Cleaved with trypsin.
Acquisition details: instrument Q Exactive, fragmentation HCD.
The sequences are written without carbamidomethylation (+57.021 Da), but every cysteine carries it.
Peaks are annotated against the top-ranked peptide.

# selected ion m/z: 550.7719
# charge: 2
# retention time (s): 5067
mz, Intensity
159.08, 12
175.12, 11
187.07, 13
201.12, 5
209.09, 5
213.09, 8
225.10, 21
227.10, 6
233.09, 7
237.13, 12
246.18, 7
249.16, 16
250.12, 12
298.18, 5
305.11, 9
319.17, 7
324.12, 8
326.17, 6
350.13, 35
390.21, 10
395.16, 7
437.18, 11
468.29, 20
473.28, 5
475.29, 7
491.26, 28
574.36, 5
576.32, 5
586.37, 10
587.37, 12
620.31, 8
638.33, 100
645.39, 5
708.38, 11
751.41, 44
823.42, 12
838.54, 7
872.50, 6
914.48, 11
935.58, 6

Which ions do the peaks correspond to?
175.12 -> y1 | 319.17 -> y3 | 390.21 -> y4 | 491.26 -> y5 | 638.33 -> y6 | 751.41 -> y7 | 914.48 -> y8 | 187.07 -> b2 | 350.13 -> b3 | 620.31 -> y6-H2O | 159.08 -> a2

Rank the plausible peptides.
DAYIFTAGSR - 0.99

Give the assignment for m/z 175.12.
Assignment for m/z 175.12: y1, i.e. the last residue (R), charge 1+.

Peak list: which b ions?
b2 and b3.